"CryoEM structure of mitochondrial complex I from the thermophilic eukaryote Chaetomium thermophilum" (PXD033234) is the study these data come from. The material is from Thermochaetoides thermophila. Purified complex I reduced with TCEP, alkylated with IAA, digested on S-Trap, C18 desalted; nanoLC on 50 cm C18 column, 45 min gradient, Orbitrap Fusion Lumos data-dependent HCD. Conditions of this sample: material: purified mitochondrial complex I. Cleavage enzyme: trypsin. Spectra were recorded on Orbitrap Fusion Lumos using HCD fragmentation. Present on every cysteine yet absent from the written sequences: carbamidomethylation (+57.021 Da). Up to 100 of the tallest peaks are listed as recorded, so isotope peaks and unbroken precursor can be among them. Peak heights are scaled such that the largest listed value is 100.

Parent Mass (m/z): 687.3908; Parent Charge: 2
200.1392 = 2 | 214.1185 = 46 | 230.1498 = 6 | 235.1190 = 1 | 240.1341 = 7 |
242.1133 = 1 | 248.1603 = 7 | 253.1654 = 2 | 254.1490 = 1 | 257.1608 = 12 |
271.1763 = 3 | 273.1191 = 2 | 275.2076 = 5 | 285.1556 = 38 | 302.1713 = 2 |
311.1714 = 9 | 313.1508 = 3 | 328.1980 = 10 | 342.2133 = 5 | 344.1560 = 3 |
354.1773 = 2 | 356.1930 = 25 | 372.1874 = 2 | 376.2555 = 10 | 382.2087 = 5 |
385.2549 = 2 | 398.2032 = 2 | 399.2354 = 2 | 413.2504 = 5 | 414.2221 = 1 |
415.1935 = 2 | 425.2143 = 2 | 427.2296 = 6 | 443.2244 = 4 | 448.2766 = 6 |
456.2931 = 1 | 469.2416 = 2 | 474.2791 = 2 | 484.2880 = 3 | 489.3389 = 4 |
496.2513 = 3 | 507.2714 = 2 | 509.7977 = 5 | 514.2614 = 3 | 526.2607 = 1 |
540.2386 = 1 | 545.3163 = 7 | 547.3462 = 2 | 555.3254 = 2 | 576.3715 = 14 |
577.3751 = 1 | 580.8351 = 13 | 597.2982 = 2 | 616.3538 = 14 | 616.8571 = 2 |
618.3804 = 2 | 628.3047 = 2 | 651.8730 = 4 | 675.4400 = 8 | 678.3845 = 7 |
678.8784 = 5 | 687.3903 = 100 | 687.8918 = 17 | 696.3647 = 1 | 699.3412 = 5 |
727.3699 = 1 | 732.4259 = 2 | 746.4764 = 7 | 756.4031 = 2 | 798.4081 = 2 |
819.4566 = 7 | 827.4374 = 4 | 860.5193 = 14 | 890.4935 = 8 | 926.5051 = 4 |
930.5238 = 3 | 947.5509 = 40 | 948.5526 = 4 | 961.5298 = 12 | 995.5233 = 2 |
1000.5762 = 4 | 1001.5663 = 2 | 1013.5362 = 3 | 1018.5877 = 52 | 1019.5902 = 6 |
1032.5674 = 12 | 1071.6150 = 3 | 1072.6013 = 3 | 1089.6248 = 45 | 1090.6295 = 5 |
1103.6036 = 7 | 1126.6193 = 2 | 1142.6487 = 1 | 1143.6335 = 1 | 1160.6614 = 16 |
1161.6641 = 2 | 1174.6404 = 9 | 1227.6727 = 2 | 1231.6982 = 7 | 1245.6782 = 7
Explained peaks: 275.2076 y2 | 376.2555 y3 | 489.3389 y4 | 576.3715 y5 | 675.4400 y6 | 746.4764 y7 | 860.5193 y8 | 947.5509 y9 | 474.2791 y9 2+ | 1018.5877 y10 | 509.7977 y10 2+ | 1089.6248 y11 | 545.3163 y11 2+ | 1160.6614 y12 | 580.8351 y12 2+ | 1231.6982 y13 | 616.3538 y13 2+ | 651.8730 y14 2+ | 214.1185 b3 | 285.1556 b4 | 356.1930 b5 | 427.2296 b6 | 514.2614 b7 | 628.3047 b8 | 699.3412 b9 | 798.4081 b10 | 1227.6727 b14 | 930.5238 y9-NH3 | 1000.5762 y10-H2O | 1001.5663 y10-NH3 | 1071.6150 y11-H2O | 1072.6013 y11-NH3 | 1142.6487 y12-H2O | 1143.6335 y12-NH3 | 496.2513 b7-H2O | 257.1608 a4 | 328.1980 a5 | 399.2354 a6 | 678.3845 precursor-H2O 2+ | 687.3903 precursor 2+ | 230.1498 internal-TK | 273.1191 internal-ASN | 302.1713 internal-SIT | 344.1560 internal-AASN | 372.1874 internal-SNAV | 577.3751 y5 M+1 | 616.8571 y13 2+ M+1 | 687.8918 precursor 2+ M+1 | 948.5526 y9 M+1 | 1019.5902 y10 M+1 | 1090.6295 y11 M+1 | 1161.6641 y12 M+1
Sequences that fit:
- AAAAAASNAVSITKK, almost certain
Modifications: none
Calculated mass: 1372.7674 Da
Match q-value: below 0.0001
Protein: NADH-ubiquinone oxidoreductase-like protein (CTHT_0063510, G0SEF0)
Organism: Chaetomium thermophilum
Precursor neutral mass: 1372.767 Da
Order not fixed by the main ion series: none